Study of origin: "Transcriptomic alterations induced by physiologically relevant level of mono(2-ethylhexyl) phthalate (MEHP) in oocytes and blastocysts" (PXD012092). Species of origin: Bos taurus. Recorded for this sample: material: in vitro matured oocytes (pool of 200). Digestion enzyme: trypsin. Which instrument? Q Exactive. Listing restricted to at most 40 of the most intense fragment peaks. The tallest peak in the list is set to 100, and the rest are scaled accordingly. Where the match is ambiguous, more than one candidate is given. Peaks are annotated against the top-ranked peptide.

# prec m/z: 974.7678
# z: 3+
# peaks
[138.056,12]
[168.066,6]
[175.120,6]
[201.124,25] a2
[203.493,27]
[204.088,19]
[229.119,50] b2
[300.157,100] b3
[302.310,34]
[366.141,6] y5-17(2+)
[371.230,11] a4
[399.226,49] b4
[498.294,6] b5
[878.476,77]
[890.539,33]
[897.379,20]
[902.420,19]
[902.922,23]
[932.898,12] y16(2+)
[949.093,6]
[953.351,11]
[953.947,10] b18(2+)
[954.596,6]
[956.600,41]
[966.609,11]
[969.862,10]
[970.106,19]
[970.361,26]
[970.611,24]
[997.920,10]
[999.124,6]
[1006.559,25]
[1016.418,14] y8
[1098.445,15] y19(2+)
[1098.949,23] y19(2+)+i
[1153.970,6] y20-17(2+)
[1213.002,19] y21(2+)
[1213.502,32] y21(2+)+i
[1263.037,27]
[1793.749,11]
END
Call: DLAVVTQSDEAPADEDHLGPNC[Carbamidomethyl]YYDK
ID confidence: 0.90
PTMs: carbamidomethylation on C22; Formula: C124H184N32O48S; From protein: LSM family member 14B (LSM14B, E1BEY9); Residues: 328-353; Precursor neutral mass: 2921.282 Da